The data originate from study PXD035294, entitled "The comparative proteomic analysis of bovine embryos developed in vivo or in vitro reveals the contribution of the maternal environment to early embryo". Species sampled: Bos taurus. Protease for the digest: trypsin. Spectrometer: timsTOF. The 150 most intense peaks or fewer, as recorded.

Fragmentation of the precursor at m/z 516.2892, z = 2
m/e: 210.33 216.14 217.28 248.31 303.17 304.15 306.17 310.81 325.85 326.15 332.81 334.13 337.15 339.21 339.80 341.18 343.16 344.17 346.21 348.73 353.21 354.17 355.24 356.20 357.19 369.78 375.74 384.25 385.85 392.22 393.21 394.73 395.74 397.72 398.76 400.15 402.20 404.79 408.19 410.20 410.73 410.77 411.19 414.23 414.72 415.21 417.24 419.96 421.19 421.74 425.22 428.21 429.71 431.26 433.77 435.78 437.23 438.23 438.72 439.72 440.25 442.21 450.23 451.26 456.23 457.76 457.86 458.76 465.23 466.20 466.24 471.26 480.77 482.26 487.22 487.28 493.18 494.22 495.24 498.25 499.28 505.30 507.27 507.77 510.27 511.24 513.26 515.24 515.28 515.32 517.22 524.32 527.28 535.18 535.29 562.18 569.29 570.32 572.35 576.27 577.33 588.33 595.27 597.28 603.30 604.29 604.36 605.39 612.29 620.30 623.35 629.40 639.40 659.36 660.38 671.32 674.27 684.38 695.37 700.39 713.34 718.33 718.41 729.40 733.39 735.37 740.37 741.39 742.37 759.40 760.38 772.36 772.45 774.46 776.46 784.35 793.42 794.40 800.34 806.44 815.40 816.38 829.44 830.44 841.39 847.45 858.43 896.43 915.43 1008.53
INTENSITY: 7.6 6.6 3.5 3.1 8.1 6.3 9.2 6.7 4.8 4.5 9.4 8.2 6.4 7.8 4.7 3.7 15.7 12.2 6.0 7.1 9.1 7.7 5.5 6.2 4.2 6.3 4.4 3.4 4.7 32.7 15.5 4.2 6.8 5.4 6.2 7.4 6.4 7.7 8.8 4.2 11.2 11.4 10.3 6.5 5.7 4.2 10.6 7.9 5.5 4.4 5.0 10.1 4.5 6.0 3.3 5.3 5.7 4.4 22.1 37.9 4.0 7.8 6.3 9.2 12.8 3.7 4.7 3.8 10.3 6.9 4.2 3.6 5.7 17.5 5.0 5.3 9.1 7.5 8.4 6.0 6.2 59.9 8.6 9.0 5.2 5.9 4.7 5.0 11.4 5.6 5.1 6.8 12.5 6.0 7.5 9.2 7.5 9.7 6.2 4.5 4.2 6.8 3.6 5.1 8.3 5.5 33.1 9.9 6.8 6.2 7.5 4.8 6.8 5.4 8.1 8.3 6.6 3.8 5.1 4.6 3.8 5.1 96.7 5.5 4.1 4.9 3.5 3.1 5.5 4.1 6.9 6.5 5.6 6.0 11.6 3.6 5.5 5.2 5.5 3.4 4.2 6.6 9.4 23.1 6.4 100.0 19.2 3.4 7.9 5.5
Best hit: ALENVLSSKA
Match confidence: 99%
PTMs: none; Elemental formula: C44H78N12O16; Calculated monoisotopic mass: 1030.5659 Da; Mass error: -2.0 ppm; Cleavages seen: 6 of 9; Neutral mass: 1030.564 Da
Ions assigned:
y8: 847.45
y7: 718.41
y5: 505.30
y6: 604.36
y4: 392.22
y8-NH3: 830.44
int ENV: 343.16
b5: 527.28
b4-NH3: 411.19
b4: 428.21
y8-H2O: 829.44
precursor-NH3^2: 507.77
int NVLS: 414.23
a5: 499.28
y9^2: 480.77
y5-H2O: 487.28
y7-H2O: 700.39
b4-H2O: 410.20